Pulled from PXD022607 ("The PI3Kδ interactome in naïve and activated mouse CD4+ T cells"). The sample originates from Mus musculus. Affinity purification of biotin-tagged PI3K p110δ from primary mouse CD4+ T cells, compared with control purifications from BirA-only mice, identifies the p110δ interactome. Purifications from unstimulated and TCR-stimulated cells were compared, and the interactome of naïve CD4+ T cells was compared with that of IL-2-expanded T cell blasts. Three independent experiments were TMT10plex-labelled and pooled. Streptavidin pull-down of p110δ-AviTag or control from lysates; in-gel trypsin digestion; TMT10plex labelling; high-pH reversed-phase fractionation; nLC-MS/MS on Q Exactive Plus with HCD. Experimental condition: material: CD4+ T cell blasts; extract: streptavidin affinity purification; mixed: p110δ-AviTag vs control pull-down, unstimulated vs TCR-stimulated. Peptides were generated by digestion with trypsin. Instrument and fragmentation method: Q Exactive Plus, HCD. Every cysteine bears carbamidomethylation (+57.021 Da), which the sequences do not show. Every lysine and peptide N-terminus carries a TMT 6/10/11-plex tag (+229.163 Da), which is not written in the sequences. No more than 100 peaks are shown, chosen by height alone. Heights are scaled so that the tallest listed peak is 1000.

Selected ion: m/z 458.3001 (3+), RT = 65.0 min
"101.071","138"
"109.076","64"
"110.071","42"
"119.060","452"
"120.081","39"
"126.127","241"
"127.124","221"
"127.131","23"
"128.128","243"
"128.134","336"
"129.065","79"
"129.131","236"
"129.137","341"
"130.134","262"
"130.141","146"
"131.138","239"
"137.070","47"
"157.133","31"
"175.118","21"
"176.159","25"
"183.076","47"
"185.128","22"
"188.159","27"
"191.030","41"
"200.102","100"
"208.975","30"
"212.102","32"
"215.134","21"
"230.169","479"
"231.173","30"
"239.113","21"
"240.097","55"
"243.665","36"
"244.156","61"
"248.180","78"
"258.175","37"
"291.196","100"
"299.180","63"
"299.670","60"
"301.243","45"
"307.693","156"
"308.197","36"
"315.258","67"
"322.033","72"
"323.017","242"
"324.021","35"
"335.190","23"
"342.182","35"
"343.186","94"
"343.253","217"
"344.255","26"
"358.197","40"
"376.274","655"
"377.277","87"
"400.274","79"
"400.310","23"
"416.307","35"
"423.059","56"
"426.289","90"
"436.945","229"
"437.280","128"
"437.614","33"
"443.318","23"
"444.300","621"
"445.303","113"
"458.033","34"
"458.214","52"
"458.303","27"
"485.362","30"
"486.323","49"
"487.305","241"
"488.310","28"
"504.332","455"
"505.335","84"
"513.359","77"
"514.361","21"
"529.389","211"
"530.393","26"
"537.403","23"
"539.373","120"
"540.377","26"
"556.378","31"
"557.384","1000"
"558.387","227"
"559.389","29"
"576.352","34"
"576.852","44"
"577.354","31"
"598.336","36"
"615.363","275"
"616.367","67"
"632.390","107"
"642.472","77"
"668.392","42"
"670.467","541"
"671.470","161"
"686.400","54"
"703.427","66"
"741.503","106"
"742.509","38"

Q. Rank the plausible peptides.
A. LTLLAQQK (99%)

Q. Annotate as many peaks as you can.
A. 376.274: y1 | 504.332: y2 | 632.390: y3 | 703.427: y4 | 343.253: b1 | 444.300: b2 | 557.384: b3 | 670.467: b4 | 741.503: b5 | 486.323: y2-H2O | 487.305: y2-NH3 | 244.156: y2-NH3^2 | 615.363: y3-NH3 | 686.400: y4-NH3 | 426.289: b2-H2O | 539.373: b3-H2O | 315.258: a1 | 416.307: a2 | 529.389: a3 | 642.472: a4 | 458.303: prec^3 | 157.133: int. LA-CO | 185.128: int. LA | 200.102: int. AQ | 101.071: immonium Q | 230.169: whole tag | 126.127: tag reporter | 127.124: tag reporter | 127.131: tag reporter | 128.128: tag reporter | 128.134: tag reporter | 129.131: tag reporter | 129.137: tag reporter | 130.134: tag reporter | 130.141: tag reporter | 131.138: tag reporter | 231.173: whole tag+i | 344.255: b1+i | 377.277: y1+i | 445.303: b2+i | 488.310: y2-NH3+i | 505.335: y2+i | 530.393: a3+i | 540.377: b3-H2O+i | 558.387: b3+i | 559.389: b3+2i | 616.367: y3-NH3+i | 671.470: b4+i | 742.509: b5+i